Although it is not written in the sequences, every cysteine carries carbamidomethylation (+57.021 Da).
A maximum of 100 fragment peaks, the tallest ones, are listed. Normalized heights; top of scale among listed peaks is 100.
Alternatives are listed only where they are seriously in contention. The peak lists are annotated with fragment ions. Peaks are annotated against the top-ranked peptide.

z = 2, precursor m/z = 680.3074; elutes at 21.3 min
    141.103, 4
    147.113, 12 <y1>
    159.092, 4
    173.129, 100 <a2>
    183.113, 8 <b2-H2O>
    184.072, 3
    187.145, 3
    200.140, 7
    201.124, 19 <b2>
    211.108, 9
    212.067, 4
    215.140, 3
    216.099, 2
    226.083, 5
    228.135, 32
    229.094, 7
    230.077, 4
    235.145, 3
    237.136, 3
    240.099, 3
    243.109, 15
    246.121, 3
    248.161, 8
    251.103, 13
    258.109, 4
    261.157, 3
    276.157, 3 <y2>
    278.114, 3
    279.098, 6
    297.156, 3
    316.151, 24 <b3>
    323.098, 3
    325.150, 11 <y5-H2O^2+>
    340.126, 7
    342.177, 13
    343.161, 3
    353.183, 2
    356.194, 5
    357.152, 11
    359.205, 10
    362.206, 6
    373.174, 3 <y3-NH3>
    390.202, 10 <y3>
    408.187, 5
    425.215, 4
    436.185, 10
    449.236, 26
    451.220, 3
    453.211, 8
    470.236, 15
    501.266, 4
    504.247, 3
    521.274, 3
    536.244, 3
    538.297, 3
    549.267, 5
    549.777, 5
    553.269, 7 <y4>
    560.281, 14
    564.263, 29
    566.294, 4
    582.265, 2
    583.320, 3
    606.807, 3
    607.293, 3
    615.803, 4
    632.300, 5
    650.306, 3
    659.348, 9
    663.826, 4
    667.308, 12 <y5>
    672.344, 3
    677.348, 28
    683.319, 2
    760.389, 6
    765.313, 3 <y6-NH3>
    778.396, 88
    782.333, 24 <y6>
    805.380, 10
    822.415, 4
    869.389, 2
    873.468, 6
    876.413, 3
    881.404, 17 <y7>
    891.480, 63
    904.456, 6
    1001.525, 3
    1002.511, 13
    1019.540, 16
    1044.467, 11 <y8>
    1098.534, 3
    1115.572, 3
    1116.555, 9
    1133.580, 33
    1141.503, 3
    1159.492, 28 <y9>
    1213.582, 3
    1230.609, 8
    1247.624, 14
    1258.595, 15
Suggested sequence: SIDYVDNYNEK, 99%
Mods: none; Calculated mass: 1358.5990 Da; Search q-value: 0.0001

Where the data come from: The sample: organism: Plasmodium falciparum; strain: NF54; extract: streptavidin pull-down of biotinylated proteins; method: nanoLC-MS/MS Orbitrap Exploris 480 DDA positive mode. Cleavage enzyme: trypsin. Fragmentation = HCD.